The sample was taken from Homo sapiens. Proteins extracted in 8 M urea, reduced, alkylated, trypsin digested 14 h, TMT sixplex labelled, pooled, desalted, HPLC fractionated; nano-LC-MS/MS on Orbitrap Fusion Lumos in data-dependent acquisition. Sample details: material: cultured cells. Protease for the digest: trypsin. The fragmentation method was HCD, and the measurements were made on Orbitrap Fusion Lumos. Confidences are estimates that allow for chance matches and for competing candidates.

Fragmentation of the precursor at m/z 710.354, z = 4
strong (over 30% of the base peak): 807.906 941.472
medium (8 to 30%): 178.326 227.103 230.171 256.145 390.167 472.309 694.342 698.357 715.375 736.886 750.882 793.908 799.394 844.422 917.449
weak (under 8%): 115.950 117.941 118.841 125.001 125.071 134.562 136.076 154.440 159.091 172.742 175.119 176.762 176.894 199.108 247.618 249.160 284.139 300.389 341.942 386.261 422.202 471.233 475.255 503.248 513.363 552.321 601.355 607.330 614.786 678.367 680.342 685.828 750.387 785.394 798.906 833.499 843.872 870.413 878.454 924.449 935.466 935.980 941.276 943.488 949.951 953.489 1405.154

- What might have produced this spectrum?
  NK(tmt)EGSGDGGRAELNPWPEYIYTR
Probability correct: 99%

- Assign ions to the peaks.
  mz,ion
807.906,b14(2+)
941.472,y7
694.342,b12(2+)
750.882,b13(2+)
715.375,y5
390.167,int PEY
256.145,int PW-CO
230.171,tag ion
799.394,b14-NH3(2+)
917.449,b7
227.103,int PE
472.309,b2
698.357,y5-NH3
844.422,y6
785.394,b6-NH3
199.108,int PE-CO
175.119,y1
924.449,y7-NH3
798.906,b14-H2O(2+)
284.139,int PW
159.091,immonium W
601.355,b3
503.248,int PEYI
471.233,y7(2+)
685.828,b12-NH3(2+)
136.076,immonium Y
552.321,y4
422.202,y3-NH3

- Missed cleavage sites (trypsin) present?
  2 in total, after K2 and R10.